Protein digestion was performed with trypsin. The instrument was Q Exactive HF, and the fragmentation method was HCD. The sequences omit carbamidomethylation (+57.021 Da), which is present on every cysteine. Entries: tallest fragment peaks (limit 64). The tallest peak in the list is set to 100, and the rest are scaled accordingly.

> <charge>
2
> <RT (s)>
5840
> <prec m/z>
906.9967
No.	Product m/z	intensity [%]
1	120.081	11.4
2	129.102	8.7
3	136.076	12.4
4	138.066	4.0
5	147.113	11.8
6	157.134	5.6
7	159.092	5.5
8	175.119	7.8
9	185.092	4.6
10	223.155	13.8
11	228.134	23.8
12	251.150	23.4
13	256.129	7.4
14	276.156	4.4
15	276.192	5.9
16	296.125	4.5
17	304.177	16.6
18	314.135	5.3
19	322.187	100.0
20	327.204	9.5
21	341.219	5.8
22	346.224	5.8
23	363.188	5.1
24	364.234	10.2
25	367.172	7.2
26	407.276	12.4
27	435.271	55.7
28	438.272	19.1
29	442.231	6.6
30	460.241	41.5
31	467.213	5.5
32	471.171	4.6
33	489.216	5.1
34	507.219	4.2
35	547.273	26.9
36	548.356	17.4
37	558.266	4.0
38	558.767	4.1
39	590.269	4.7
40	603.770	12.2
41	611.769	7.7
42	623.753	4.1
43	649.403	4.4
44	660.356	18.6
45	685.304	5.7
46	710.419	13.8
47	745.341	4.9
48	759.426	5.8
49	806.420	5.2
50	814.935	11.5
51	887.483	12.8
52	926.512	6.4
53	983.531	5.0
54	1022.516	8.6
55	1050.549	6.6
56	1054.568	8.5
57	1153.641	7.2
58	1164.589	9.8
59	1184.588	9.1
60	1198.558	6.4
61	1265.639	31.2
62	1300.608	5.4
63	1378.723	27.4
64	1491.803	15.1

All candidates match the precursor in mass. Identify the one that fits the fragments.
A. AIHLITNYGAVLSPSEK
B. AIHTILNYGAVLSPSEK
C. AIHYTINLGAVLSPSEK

A fits best. Matches (b and y ions) = 22 for A, 18 for B and 15 for C.

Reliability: 99%
Fragment assignments:
y1-H2O 129.102
Imm-Y 136.076
y1 147.113
a2 157.134
internal SP 185.092
internal IH-CO 223.155
internal GAV 228.134
internal IH 251.150
y2 276.156
internal PSE-H2O 296.125
b3-H2O 304.177
internal PSE 314.135
b3 322.187
internal GAVL 341.219
y3 363.188
internal IHL 364.234
a4 407.276
b4 435.271
y4-H2O 442.231
y4 460.241
y5 547.273
b5 548.356
b6 649.403
y6 660.356
y7 759.426
y15-NH3++ 806.420
y15++ 814.935
y9 887.483
b8 926.512
b9 983.531
y10 1050.549
b10 1054.568
b11 1153.641
y11 1164.589
y12 1265.639
y13 1378.723
y14 1491.803